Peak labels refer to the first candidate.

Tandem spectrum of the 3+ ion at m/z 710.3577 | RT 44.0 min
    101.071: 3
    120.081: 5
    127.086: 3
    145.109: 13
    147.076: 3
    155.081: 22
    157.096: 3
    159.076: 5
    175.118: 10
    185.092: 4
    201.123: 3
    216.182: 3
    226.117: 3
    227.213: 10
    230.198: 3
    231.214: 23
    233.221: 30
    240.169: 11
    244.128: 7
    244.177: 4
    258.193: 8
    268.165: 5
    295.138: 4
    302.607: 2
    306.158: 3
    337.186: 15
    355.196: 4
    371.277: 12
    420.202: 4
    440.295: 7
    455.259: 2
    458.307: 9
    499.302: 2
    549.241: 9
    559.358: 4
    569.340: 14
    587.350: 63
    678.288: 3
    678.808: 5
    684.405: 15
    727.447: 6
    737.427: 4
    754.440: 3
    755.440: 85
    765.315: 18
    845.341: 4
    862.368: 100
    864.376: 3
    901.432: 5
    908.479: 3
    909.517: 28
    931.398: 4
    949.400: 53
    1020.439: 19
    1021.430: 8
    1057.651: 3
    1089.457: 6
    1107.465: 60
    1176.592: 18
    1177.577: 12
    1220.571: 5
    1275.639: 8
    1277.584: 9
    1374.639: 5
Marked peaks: 175.118 (y1) | 306.158 (y2) | 420.202 (y3) | 549.241 (y4) | 678.288 (y5) | 765.315 (y6) | 862.368 (y7) | 949.400 (y8) | 1020.439 (y9) | 1107.465 (y10) | 1220.571 (y11) | 1277.584 (y12) | 1374.639 (y13) | 258.193 (b1) | 371.277 (b2) | 458.307 (b3) | 587.350 (b4) | 684.405 (b5) | 755.440 (b6) | 909.517 (b8) | 845.341 (y7-NH3) | 931.398 (y8-H2O) | 1089.457 (y10-H2O) | 678.808 (y13-H2O 2+) | 440.295 (b3-H2O) | 569.340 (b4-H2O) | 737.427 (b6-H2O) | 230.198 (a1) | 559.358 (a4) | 727.447 (a6) | 127.086 (int(PG-CO)) | 155.081 (int(PG)) | 157.096 (int(SP-CO)) | 159.076 (int(SA)) | 185.092 (int(SP)) | 201.123 (int(LS)) | 226.117 (int(APG)) | 268.165 (int(PGI)) | 355.196 (int(PGIS)) | 145.109 (whole tag)
Rank 1: [iTRAQ4plex]-LLSEPAPGISASPSEENMR
Estimated probability: 99%
Other candidates: none close
Modified residues: an iTRAQ 4-plex tag on the N-terminus
Formula: C87[13C]3H149N24[15N]O32S
Mass error: -3.7 ppm
Bonds covered: 18 of 18
Observed mass: 2128.051 Da
Residues whose order the peaks leave open: none

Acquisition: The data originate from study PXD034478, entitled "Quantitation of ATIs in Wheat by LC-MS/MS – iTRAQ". Organisms in this study: Triticum aestivum and Triticum turgidum subsp. durum. Amylase/trypsin inhibitors (ATIs) were silenced in common wheat (Bobwhite, by RNAi) and durum wheat (Svevo, by CRISPR-Cas9 editing), and controls and silenced lines were compared by several LC-MS/MS quantitation approaches. In this iTRAQ dataset each durum or common wheat repetition combined the control cultivar (two channels) and one silenced line (two channels) in a 4-plex, fractionated into 12 high-pH fractions. Conditions of this sample: material: wholemeal flour (grain); extract: total extractable protein (50% 1-propanol, Tris-HCl, DTT), tryptic peptides; itraq mix: control cultivar (114, 116) and ATI-silenced line (115, 117). Enzyme used for proteolysis: trypsin. Acquisition was done on Q Exactive HF.